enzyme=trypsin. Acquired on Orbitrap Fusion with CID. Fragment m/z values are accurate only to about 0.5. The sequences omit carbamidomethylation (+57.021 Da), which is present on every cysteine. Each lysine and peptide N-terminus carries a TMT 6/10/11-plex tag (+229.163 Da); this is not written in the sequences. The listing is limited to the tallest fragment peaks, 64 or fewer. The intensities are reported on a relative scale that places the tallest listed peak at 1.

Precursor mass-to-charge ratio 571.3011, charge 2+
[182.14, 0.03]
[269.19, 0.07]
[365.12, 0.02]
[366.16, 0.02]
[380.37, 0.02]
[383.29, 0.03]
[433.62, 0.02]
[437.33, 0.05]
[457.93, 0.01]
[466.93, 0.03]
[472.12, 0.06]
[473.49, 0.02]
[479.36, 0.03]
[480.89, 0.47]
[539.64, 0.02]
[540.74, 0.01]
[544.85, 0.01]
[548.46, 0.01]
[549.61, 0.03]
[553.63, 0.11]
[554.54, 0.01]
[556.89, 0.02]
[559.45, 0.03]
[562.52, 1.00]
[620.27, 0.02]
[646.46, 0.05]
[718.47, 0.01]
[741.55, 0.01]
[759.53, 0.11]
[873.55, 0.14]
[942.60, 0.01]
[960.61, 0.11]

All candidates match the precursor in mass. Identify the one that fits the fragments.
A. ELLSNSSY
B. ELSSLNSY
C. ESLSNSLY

Chosen: B (ELSSLNSY). The number of matched b and y ions is 6 for A, 9 for B and 4 for C.

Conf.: 99%
Fragment annotation: y1 = 182.14, y2 = 269.19, y3-H2O = 365.12, y3-NH3 = 366.16, y3 = 383.29, y4-NH3 = 479.36, b3 = 559.45, parent-H2O 2+ = 562.52, b4 = 646.46, b5-H2O = 741.55, b5 = 759.53, b6 = 873.55, b7-H2O = 942.60, b7 = 960.61